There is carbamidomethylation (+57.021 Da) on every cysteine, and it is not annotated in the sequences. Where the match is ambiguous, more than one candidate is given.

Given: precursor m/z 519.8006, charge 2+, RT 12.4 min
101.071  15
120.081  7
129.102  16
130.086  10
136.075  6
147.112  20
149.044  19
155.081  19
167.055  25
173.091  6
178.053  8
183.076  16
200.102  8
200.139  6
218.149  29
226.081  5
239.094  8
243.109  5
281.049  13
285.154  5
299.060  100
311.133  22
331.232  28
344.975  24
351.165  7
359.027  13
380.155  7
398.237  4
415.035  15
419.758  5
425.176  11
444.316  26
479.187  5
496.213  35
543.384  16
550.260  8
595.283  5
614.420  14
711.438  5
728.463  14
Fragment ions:
y1 +K	147.112
y2 +A	218.149
y3 +L	331.232
y4 +I	444.316
y5 +V	543.384
y6 +A	614.420
y7 +N	728.463
b2 +[Gln->pyro-Glu]-QA	183.076
b3 +Q	311.133
b4 +N	425.176
b5 +A	496.213
b6 +V	595.283
y1-18	129.102
y1-17	130.086
y2-18	200.139
y7-17	711.438
b5-17	479.187
a2	155.081
internal AQ	200.102
internal QN	243.109
internal NAV	285.154
internal NAVI	398.237
imm. Q	101.071
What it could be:
  [Gln->pyro-Glu]-QAQNAVILAK (confidence 99%)
PTMs: cyclisation to pyroglutamate on the N-terminus; Theoretical neutral mass: 1037.5869 Da; Mass error: -0.3 ppm; Intensity explained: 55%; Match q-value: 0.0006; Organism: Dictyostelium discoideum; Order taken from the database: Q1-A2

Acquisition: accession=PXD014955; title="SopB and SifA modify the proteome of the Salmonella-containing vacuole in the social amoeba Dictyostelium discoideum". Organisms in this study: Dictyostelium discoideum and Salmonella enterica subsp. enterica serovar Typhimurium str. 14028S. Sample conditions: fraction: gel slice 4. The enzyme used for digestion was trypsin. Fragmentation by HCD; spectra measured on Q Exactive.